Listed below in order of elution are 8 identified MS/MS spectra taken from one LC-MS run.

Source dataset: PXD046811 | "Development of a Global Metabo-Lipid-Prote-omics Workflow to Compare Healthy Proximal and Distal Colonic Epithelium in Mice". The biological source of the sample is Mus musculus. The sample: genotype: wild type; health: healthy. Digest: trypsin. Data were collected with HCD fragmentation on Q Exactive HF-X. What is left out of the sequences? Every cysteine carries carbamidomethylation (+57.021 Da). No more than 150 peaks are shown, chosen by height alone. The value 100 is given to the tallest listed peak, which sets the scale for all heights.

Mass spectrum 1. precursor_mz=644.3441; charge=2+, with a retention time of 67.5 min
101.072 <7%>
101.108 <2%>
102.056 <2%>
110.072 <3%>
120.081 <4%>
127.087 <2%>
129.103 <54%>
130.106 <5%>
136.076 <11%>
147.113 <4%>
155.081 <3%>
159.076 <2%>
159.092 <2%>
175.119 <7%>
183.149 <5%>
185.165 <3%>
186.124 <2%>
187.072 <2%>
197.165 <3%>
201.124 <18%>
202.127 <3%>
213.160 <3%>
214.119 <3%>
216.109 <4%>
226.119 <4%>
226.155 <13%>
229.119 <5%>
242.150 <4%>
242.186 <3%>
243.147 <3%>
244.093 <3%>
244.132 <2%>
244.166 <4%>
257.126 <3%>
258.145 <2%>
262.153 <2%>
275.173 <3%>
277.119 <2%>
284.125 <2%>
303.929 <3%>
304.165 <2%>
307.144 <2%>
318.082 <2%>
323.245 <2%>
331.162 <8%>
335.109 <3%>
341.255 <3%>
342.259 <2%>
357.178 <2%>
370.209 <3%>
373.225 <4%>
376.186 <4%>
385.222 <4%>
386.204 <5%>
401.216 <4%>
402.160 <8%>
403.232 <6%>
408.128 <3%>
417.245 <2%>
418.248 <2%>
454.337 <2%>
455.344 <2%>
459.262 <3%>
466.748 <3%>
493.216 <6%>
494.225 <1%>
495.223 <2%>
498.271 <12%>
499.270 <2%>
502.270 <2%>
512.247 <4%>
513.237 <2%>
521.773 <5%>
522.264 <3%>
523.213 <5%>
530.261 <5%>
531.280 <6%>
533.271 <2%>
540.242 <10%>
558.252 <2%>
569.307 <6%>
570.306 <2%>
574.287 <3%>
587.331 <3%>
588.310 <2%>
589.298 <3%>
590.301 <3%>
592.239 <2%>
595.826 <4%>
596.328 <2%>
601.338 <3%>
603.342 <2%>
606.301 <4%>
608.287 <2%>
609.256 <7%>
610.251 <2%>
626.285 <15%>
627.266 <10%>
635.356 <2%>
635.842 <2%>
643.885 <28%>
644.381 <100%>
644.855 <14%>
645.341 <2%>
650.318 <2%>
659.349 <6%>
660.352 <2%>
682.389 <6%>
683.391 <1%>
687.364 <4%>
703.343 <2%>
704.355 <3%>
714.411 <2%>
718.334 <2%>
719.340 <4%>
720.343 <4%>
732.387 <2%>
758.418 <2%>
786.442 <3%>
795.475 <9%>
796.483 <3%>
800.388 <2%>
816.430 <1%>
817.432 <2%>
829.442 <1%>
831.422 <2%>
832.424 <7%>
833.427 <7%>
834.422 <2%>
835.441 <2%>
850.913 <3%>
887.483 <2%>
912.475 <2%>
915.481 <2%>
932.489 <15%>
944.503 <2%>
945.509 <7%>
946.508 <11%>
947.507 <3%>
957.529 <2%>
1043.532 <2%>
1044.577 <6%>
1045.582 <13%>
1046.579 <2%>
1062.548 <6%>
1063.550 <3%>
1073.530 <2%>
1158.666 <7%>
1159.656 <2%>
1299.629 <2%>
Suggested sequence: PKFEVIDKPQS - 90%
PTMs: none
Matched intensity: 11%
Backbone bonds with an ion: 8 of 10
Protein: ATP synthase peripheral stalk subunit F6, mitochondrial (Atp5pf, P97450)
Organism: Mus musculus
Order taken from the database: P9-S11
Annotation: y3 at 331.162, y4 at 459.262, y5 at 574.287, y6 at 687.364, y7 at 786.442, y8 at 915.481, y9 at 1062.548, y10++ at 595.826, b2 at 226.155, b3 at 373.225, b4 at 502.270, b5 at 601.338, b6 at 714.411, b7 at 829.442, parent-H2O++ at 635.356, parent-NH3++ at 635.842, immonium Q at 101.072, immonium K at 101.108, immonium E at 102.056, immonium F at 120.081, y10++ iso1 at 596.328, y9 iso1 at 1063.550

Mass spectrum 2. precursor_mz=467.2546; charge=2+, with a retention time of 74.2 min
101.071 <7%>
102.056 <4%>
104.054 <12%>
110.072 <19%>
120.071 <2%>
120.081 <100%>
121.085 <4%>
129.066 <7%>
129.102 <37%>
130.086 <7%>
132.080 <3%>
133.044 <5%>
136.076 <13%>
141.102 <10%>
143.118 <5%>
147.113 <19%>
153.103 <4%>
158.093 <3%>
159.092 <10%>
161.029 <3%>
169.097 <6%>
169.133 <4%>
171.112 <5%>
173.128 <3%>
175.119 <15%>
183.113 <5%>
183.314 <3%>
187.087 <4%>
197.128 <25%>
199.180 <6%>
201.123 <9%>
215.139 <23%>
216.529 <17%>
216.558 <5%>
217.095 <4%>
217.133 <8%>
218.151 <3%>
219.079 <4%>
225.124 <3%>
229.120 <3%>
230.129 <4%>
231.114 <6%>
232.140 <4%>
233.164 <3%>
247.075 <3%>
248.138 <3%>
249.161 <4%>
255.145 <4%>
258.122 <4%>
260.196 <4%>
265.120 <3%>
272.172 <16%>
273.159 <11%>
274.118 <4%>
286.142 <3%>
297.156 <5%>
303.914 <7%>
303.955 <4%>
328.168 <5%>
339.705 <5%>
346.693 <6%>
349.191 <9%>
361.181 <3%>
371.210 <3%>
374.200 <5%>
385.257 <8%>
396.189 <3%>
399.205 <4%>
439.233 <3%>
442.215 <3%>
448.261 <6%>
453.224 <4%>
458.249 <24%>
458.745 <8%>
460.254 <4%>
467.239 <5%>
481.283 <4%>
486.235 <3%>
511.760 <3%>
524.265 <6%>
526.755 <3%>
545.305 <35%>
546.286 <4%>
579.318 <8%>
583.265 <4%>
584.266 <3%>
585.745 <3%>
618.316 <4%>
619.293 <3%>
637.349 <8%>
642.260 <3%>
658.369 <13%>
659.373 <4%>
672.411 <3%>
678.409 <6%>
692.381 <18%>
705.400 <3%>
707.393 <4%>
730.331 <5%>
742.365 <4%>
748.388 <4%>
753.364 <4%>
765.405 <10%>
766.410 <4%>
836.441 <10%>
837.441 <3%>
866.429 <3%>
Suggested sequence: PAQLAFMR - 85%
PTMs: none
Matched intensity: 31%
Backbone bonds with an ion: 6 of 7
Protein: Host cell factor 1 (Hcfc1, Q61191)
Organism: Mus musculus
Order taken from the database: F6-M7
Annotation: y1 at 175.119, y3 at 453.224, y4 at 524.265, y5 at 637.349, y6 at 765.405, y7 at 836.441, b2 at 169.097, b3 at 297.156, b5 at 481.283, y1-NH3 at 158.093, y6-NH3 at 748.388, b7-NH3 at 742.365, a2 at 141.102, parent-H2O++ at 458.249, parent-NH3++ at 458.745, internal QLAF at 460.254, immonium Q at 101.071, immonium M at 104.054, immonium F at 120.081, immonium F iso1 at 121.085, y6 iso1 at 766.410, y7 iso1 at 837.441

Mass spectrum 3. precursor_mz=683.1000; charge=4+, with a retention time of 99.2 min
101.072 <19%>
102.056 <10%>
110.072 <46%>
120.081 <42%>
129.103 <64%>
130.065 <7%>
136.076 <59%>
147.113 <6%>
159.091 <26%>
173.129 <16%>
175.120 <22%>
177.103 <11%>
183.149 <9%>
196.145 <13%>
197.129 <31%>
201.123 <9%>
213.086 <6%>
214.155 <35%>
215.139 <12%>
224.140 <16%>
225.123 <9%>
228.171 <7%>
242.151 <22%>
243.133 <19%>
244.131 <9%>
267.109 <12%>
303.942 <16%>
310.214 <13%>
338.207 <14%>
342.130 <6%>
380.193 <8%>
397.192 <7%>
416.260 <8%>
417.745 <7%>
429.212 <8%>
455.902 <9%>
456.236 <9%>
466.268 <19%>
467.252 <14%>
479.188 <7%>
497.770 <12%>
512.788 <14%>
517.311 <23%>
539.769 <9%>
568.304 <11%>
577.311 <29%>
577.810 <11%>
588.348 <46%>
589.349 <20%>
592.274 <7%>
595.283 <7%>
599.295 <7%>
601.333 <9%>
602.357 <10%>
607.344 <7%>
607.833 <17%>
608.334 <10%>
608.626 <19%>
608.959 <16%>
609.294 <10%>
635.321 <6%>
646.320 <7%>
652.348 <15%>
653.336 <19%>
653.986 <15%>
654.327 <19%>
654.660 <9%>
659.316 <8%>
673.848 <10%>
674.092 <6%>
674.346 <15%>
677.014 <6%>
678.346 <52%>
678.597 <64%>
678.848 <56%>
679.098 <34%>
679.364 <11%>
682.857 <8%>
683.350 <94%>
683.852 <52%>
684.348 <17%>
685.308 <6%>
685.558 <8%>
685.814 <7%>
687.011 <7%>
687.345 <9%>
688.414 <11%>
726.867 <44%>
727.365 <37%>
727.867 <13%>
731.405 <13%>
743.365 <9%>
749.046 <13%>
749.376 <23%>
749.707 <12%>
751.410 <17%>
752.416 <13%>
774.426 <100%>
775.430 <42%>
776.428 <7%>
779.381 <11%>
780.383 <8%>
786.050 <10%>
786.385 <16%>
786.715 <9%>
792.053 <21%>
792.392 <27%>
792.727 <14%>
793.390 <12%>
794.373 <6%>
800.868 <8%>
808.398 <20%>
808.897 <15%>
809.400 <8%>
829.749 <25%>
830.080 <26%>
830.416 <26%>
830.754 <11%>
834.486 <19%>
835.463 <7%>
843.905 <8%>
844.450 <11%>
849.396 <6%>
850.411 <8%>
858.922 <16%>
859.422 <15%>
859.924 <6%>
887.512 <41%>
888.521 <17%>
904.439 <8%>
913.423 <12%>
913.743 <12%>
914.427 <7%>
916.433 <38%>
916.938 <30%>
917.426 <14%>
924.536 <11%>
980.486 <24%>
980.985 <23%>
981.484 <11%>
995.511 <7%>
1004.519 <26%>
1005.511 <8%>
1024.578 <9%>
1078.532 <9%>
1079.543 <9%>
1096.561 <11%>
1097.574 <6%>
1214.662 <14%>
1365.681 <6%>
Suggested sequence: QLIEWVKDTYSPDEHLWATLQR picked at isotope +1 - 99%
PTMs: none
Matched intensity: 67%
Backbone bonds with an ion: 18 of 21
Protein: Beta-1,3-galactosyl-O-glycosyl-glycoprotein beta-1,6-N-acetylglucosaminyltransferase 3 (Gcnt3, Q5JCT0)
Organism: Mus musculus
Order taken from the database: Q1-L2, P12-D13, L20-Q21
Annotation: y1 at 175.120, y3 at 416.260, y4 at 517.311, y5 at 588.348, y6 at 774.426, y7 at 887.512, y8 at 1024.578, y8++ at 512.788, y9++ at 577.311, y11 at 1365.681, y11+++ at 455.902, y12++ at 726.867, y13++ at 808.398, y14++ at 858.922, y15++ at 916.433, y16++ at 980.486, y16+++ at 653.986, y17+++ at 687.011, y18+++ at 749.046, y19+++ at 792.053, y20+++ at 829.749, b2 at 242.151, y9-H2O++ at 568.304, y11-H2O++ at 674.346, y14-NH3++ at 850.411, b2-H2O at 224.140, b2-NH3 at 225.123, b3-NH3 at 338.207, b4-H2O at 466.268, b4-NH3 at 467.252, b5-H2O at 652.348, b5-NH3 at 653.336, b6-H2O at 751.410, b8-NH3 at 995.511, b8-H2O++ at 497.770, b9-NH3 at 1096.561, b13-H2O++ at 779.381, b14-H2O++ at 843.905, a1 at 101.072, a2 at 214.155, parent-H2O++++ at 678.346, parent-NH3++++ at 678.597, internal TL-H2O at 197.129, internal PD at 213.086, internal TL at 215.139, internal VK at 228.171, internal IE at 243.133, internal KD at 244.131, internal EH at 267.109, internal PDE at 342.130, internal EHL at 380.193, internal IEW at 429.212, internal PDEH at 479.188, internal PDEHL at 592.274, immonium E at 102.056, immonium H at 110.072, immonium Y at 136.076, immonium W at 159.091, y11+++ iso1 at 456.236, y9++ iso1 at 577.810, y5 iso1 at 589.349, y16+++ iso1 at 654.327, y16+++ iso2 at 654.660, parent-NH3++++ iso1 at 678.848, parent-NH3++++ iso2 at 679.098, y17+++ iso1 at 687.345, y12++ iso1 at 727.365, y12++ iso2 at 727.867, y18+++ iso1 at 749.376, y18+++ iso2 at 749.707, b6-H2O iso1 at 752.416, y6 iso1 at 775.430, y6 iso2 at 776.428, y19+++ iso1 at 792.392, y19+++ iso2 at 792.727, y13++ iso1 at 808.897, y13++ iso2 at 809.400, y20+++ iso1 at 830.080, y20+++ iso2 at 830.416, y20+++ iso3 at 830.754, y14++ iso1 at 859.422, y14++ iso2 at 859.924, y7 iso1 at 888.521, y15++ iso1 at 916.938, y16++ iso1 at 980.985, y16++ iso2 at 981.484, b9-NH3 iso1 at 1097.574

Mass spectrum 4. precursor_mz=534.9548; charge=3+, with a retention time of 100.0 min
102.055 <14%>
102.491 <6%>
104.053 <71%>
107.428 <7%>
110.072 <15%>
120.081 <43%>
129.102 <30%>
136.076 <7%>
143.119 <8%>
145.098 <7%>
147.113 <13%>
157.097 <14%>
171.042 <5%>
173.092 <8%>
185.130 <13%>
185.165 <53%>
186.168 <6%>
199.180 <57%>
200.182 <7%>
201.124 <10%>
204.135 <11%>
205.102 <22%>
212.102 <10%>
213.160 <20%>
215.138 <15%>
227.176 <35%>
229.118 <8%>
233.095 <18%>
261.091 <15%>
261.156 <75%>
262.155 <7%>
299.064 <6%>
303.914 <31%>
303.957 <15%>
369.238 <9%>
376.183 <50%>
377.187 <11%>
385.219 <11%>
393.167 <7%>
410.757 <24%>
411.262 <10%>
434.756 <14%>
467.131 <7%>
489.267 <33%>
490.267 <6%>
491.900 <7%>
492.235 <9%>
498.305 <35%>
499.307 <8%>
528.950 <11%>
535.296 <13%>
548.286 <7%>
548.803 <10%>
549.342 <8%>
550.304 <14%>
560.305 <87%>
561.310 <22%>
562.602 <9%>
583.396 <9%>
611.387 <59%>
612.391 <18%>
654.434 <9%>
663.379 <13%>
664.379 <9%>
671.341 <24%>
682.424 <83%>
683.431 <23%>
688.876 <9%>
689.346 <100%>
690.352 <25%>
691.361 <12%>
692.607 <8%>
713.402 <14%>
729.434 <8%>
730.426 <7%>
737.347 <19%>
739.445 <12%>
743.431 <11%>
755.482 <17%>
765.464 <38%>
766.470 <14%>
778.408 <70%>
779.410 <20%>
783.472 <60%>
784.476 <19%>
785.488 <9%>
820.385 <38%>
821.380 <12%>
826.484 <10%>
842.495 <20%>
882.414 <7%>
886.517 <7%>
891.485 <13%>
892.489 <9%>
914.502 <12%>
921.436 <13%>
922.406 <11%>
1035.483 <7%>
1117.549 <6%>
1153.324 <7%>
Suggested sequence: DRLLLATMEALN(+0.98)GGK - 99%
PTMs: deamidation on N12
Matched intensity: 63%
Backbone bonds with an ion: 12 of 14
Protein: Aldehyde dehydrogenase 1A1 (Aldh1a1, P24549)
Organism: Mus musculus
Order taken from the database: D1-L3
Annotation: y1 at 147.113, y2 at 204.135, y3 at 261.156, y4 at 376.183, y5 at 489.267, y6 at 560.305, y7 at 689.346, y8 at 820.385, y9 at 921.436, b3 at 385.219, b4 at 498.305, b5 at 611.387, b6 at 682.424, b7 at 783.472, y1-H2O at 129.102, y7-H2O at 671.341, b7-H2O at 765.464, a5 at 583.396, a6 at 654.434, a7 at 755.482, parent-H2O+++ at 528.950, internal AT-CO at 145.098, internal AT at 173.092, internal LA at 185.130, internal LL-CO at 199.180, internal LN(+0.98)-CO at 201.124, internal TM-CO at 205.102, internal LL at 227.176, internal LN(+0.98) at 229.118, internal TM at 233.095, internal ME at 261.091, immonium E at 102.055, immonium M at 104.053, internal LL-CO iso1 at 200.182, y4 iso1 at 377.187, y5 iso1 at 490.267, b4 iso1 at 499.307, y6 iso1 at 561.310, b5 iso1 at 612.391, b6 iso1 at 683.431, y7 iso1 at 690.352, y7 iso2 at 691.361, b7-H2O iso1 at 766.470, b7 iso1 at 784.476

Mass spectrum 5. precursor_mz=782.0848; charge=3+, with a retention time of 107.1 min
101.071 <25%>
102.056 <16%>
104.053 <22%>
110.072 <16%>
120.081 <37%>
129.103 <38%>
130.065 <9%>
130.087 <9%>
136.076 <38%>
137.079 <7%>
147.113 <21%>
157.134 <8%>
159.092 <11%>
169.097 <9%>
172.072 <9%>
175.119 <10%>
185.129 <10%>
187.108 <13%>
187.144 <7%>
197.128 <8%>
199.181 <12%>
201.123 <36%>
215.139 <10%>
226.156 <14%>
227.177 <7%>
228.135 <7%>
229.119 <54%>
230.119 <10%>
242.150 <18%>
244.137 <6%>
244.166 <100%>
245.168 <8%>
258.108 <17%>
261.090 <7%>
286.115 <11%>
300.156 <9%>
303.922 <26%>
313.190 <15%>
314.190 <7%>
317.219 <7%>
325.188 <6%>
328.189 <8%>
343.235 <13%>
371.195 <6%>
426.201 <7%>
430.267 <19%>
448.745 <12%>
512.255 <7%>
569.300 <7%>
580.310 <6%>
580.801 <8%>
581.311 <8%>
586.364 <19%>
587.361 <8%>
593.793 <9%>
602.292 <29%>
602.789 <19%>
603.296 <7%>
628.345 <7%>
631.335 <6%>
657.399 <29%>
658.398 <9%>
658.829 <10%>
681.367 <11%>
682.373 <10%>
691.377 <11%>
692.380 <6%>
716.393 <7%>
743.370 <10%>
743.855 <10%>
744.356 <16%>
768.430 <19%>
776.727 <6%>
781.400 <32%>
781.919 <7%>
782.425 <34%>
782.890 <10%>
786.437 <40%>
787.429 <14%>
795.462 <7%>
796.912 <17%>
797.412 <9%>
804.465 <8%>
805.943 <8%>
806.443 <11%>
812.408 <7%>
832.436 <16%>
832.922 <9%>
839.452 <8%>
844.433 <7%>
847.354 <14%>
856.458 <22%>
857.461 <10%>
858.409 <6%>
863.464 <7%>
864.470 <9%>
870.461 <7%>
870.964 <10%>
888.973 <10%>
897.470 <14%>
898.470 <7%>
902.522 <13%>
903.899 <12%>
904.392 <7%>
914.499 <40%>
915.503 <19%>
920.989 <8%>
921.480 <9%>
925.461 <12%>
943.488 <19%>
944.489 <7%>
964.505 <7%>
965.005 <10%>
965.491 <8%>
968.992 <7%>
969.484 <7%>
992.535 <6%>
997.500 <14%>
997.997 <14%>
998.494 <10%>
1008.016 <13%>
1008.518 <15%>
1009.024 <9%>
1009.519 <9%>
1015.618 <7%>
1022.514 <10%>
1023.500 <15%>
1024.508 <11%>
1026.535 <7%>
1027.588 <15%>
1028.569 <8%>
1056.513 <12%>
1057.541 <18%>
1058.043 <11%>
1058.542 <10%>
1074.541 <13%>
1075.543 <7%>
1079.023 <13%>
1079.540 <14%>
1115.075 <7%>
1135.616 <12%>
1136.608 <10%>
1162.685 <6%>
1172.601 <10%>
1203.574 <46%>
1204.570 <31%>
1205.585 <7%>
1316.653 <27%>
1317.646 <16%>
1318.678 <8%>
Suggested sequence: IDVSSTEGYDLFITQLKDGLK picked at isotope +2 - 90%
PTMs: none
Matched intensity: 24%
Backbone bonds with an ion: 12 of 20
Protein: Dual E2 ubiquitin-conjugating enzyme/E3 ubiquitin-protein ligase BIRC6 (Birc6, O88738)
Organism: Mus musculus
Order taken from the database: G8-L11, T14-D18, G19-L20
Annotation: y1 at 147.113, y3 at 317.219, y8 at 902.522, y9 at 1015.618, y10 at 1162.685, y14++ at 805.943, y15++ at 870.461, y16++ at 920.989, y17++ at 964.505, y18++ at 1008.016, y19++ at 1057.541, y20++ at 1115.075, b2 at 229.119, b3 at 328.189, y1-H2O at 129.103, y1-NH3 at 130.087, y13-H2O++ at 768.430, a2 at 201.123, immonium Q at 101.071, immonium E at 102.056, immonium F at 120.081, immonium Y at 136.076, immonium Y iso1 at 137.079, y14++ iso1 at 806.443, y15++ iso1 at 870.964, y17++ iso1 at 965.005, y18++ iso1 at 1008.518, y18++ iso2 at 1009.024, y18++ iso3 at 1009.519, y19++ iso1 at 1058.043, y19++ iso2 at 1058.542

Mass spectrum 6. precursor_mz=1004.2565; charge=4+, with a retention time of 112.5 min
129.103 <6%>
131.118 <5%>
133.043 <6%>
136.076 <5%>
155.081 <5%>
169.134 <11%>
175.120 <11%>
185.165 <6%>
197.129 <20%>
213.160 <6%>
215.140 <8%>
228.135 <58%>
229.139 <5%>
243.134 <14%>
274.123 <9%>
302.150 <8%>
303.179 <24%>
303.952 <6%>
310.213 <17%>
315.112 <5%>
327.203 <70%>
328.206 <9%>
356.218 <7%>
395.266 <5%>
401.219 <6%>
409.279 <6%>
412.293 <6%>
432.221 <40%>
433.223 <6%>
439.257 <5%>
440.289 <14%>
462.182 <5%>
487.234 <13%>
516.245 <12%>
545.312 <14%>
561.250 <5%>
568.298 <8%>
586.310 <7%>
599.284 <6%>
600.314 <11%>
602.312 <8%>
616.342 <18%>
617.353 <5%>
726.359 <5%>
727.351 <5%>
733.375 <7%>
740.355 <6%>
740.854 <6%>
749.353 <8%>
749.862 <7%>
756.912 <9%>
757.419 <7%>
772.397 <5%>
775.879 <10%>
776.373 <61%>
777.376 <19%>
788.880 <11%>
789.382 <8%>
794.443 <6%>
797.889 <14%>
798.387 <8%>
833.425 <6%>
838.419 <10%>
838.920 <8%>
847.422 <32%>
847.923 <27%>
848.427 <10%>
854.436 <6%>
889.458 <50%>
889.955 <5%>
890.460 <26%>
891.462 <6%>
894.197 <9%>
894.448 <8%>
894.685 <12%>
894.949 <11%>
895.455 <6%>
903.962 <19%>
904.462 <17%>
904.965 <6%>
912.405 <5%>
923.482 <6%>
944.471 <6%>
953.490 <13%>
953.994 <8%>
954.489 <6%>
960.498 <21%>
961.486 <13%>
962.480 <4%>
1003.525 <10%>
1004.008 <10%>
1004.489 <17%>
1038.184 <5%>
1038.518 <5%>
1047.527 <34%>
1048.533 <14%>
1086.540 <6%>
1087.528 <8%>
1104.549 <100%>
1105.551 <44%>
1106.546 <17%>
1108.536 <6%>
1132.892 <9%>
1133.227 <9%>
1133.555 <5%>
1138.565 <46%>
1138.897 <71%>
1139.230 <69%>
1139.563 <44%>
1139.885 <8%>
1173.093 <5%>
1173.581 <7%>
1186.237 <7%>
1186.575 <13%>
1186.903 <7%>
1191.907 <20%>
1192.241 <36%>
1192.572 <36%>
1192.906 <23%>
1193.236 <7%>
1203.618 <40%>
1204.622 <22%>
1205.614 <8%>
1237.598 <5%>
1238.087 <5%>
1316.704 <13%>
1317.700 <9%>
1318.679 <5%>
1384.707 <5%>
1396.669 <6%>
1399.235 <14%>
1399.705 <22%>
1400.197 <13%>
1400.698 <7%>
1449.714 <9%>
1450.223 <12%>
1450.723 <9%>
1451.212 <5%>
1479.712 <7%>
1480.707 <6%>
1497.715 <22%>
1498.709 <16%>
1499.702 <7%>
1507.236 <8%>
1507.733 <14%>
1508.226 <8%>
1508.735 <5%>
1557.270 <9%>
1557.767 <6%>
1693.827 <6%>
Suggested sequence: LNVICPGFVDTPILESIEKEENMGQYIEYKDQIK picked at isotope +1 - 90%
PTMs: only the fixed ones
Matched intensity: 33%
Backbone bonds with an ion: 11 of 33
Protein: 15-hydroxyprostaglandin dehydrogenase [NAD(+)] (Hpgd, Q8VCC1)
Organism: Mus musculus
Order taken from the database: L1-N2, P6-F8, T11-L14, E15-M23, G24-I27, Y29-K34
Annotation: y6 at 794.443, y7 at 923.482, y11 at 1384.707, y20++ at 1237.598, y24++ at 1449.714, y25++ at 1507.236, y26+++ at 1038.184, y29+++ at 1138.565, y30+++ at 1191.907, b2 at 228.135, b3 at 327.203, b4 at 440.289, b5 at 600.314, y1-H2O at 129.103, a4 at 412.293, parent++++ at 1004.008, internal PGF at 302.150, internal CPG at 315.112, internal ILE at 356.218, internal PGFV at 401.219, internal CPGF at 462.182, internal NVIC at 487.234, internal PGFVD at 516.245, immonium C(cam) at 133.043, immonium Y at 136.076, b2 iso1 at 229.139, b3 iso1 at 328.206, y26+++ iso1 at 1038.518, y29+++ iso1 at 1138.897, y29+++ iso2 at 1139.230, y29+++ iso3 at 1139.563, y30+++ iso1 at 1192.241, y30+++ iso2 at 1192.572, y30+++ iso3 at 1192.906, y24++ iso1 at 1450.223, y24++ iso2 at 1450.723, y25++ iso1 at 1507.733, y25++ iso2 at 1508.226, y25++ iso3 at 1508.735

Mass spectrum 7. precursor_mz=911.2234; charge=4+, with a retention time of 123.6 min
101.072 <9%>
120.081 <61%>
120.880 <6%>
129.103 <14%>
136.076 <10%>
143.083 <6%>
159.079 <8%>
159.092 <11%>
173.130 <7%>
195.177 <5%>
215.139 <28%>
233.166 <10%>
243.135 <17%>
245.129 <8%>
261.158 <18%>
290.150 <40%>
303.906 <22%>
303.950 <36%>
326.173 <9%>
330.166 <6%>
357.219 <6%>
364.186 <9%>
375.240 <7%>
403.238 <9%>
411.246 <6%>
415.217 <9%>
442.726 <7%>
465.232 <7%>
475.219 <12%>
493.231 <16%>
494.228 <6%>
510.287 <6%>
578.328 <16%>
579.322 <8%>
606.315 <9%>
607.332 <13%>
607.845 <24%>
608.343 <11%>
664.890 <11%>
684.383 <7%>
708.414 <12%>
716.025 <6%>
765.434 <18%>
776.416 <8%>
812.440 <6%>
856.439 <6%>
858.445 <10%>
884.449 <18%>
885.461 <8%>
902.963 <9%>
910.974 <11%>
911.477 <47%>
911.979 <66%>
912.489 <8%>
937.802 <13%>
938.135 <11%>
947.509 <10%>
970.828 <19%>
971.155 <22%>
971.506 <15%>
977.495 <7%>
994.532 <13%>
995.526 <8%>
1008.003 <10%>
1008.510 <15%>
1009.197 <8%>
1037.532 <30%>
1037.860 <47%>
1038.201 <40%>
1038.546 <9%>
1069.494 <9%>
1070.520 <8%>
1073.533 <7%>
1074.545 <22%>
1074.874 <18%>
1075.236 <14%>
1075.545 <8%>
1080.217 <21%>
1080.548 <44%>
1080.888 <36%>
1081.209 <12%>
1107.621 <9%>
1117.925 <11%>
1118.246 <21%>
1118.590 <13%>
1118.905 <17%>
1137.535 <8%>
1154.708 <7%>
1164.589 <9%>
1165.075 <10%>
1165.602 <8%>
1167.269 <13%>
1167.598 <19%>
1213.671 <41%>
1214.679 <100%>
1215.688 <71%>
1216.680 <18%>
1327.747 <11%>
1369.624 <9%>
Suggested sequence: AAFLQSLVEDRTESALSYYEFLLHIQQQVNK picked at isotope +1 - 90%
PTMs: none
Matched intensity: 36%
Backbone bonds with an ion: 13 of 30
Protein: Protein transport protein Sec24A (Sec24a, Q3U2P1)
Organism: Mus musculus
Order taken from the database: E9-D10, R11-E20, F21-L22, H24-Q26, Q27-V29, N30-K31
Annotation: y2 at 261.158, y8 at 994.532, y9 at 1107.621, y11++ at 684.383, y21+++ at 856.439, y23+++ at 937.802, y24+++ at 970.828, y25+++ at 1008.510, y26+++ at 1037.532, y27+++ at 1080.217, y28+++ at 1117.925, b2 at 143.083, b3 at 290.150, b4 at 403.238, b10 at 1074.545, b20++ at 1137.535, b26+++ at 1009.197, y1-H2O at 129.103, y6-NH3++ at 364.186, y14-H2O++ at 902.963, a4 at 375.240, parent++++ at 910.974, immonium Q at 101.072, immonium F at 120.081, immonium Y at 136.076, y23+++ iso1 at 938.135, y24+++ iso1 at 971.155, y26+++ iso1 at 1037.860, y26+++ iso2 at 1038.201, b10 iso1 at 1075.545, y27+++ iso1 at 1080.548, y27+++ iso2 at 1080.888

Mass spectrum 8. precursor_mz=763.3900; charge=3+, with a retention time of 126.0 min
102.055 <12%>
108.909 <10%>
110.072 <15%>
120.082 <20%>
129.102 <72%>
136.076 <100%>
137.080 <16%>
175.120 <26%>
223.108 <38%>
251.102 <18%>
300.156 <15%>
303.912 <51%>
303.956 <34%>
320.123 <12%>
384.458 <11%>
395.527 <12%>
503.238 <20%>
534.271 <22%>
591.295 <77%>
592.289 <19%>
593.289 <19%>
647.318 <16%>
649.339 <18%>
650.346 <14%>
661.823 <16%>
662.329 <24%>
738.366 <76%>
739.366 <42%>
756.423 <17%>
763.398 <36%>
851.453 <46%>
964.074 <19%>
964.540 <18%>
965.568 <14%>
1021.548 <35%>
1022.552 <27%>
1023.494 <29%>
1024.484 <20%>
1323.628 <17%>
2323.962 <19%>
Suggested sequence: HQGVNITDTGLEGLLFGMLDR picked at isotope +2 - 85%
PTMs: none
Matched intensity: 49%
Backbone bonds with an ion: 9 of 20
Protein: HEAT repeat-containing protein 5B (Heatr5b, Q8C547)
Organism: Mus musculus
Order taken from the database: H1-I6, T7-G10, L11-E12, M18-D20
Annotation: y1 at 175.120, y4 at 534.271, y5 at 591.295, y6 at 738.366, y7 at 851.453, y8 at 964.540, y9 at 1021.548, b6 at 649.339, b10 at 1023.494, b13++ at 661.823, b10-H2O++ at 503.238, internal GLE at 300.156, immonium E at 102.055, immonium H at 110.072, immonium F at 120.082, b6 iso1 at 650.346, b13++ iso1 at 662.329, y6 iso1 at 739.366, y9 iso1 at 1022.552